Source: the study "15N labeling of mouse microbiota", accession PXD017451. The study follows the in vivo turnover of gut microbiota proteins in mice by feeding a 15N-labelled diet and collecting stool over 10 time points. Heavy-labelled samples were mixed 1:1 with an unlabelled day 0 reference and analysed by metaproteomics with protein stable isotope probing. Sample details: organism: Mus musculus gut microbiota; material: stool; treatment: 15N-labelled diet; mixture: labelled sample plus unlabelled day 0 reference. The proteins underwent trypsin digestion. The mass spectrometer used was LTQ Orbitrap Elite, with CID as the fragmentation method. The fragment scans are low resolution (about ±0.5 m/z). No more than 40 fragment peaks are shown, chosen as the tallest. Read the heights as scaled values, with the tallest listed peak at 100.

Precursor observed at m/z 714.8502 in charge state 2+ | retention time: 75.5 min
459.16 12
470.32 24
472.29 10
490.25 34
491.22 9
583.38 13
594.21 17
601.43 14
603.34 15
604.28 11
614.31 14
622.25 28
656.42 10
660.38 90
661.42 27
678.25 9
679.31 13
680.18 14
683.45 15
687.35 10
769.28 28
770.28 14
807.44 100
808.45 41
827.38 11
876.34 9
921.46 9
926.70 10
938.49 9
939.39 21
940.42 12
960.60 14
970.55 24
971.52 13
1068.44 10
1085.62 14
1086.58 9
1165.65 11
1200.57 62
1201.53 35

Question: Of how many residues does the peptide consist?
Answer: It contains 12 residues.

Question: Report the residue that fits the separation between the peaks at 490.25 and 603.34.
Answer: The residue mass of leucine or isoleucine (L/I) is 113.08, which matches the gap of 113.09.

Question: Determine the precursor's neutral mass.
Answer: 1427.686 Da [(m/z − 1.00728) × 2].

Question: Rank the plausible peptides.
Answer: DIDDYFGLETLK
Confidence in the match: near certain, 99%

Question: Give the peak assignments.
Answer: 459.16 b4 | 472.29 y4-H2O | 490.25 y4 | 491.22 y4 isotope | 594.21 a5 | 603.34 y5 | 622.25 b5 | 660.38 y6 | 661.42 y6 isotope | 769.28 b6 | 770.28 b6 isotope | 807.44 y7 | 808.45 y7 isotope | 921.46 b8-H2O | 939.39 b8 | 940.42 b8 isotope | 970.55 y8 | 971.52 y8 isotope | 1068.44 b9 | 1085.62 y9 | 1086.58 y9 isotope | 1200.57 y10 | 1201.53 y10 isotope

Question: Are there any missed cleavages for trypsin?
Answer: No missed cleavages.

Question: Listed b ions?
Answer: b4, b5, b6, b8 and b9.